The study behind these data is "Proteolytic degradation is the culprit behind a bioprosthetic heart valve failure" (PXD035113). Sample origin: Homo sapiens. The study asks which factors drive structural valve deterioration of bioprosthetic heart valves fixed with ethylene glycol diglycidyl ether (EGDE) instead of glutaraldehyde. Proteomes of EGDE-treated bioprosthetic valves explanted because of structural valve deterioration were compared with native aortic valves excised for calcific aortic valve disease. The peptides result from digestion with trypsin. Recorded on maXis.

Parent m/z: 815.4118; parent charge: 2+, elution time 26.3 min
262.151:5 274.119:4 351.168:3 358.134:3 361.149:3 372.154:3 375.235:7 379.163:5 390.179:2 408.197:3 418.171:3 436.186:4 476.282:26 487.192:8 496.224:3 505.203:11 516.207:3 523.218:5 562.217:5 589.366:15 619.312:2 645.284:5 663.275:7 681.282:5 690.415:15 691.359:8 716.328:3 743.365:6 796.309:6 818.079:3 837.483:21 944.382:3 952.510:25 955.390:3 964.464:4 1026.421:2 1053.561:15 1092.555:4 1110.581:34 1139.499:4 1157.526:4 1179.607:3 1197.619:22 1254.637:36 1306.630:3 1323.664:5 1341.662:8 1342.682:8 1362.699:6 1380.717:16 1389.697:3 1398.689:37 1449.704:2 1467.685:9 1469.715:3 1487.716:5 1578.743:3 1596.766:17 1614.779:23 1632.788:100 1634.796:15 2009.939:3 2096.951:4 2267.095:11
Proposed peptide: FSGSTSGNTTTLTISR 0.85
Modifications: none; Intensity explained: 13%; Bond coverage: 6 of 15; Protein: Immunoglobulin lambda variable 3-22 (IGLV3-22, A0A075B6J6); Protein positions: 80-95; Organism: Homo sapiens; Measured neutral mass: 1628.809 Da; Order not fixed by the main ion series: F1-S4, T5-T10, S15-R16
Labelled peaks: 262.15 (y2) | 274.12 (b3-H2O) | 351.17 (a4) | 361.15 (b4-H2O) | 375.24 (y3) | 379.16 (b4) | 476.28 (y4) | 589.37 (y5) | 690.42 (y6)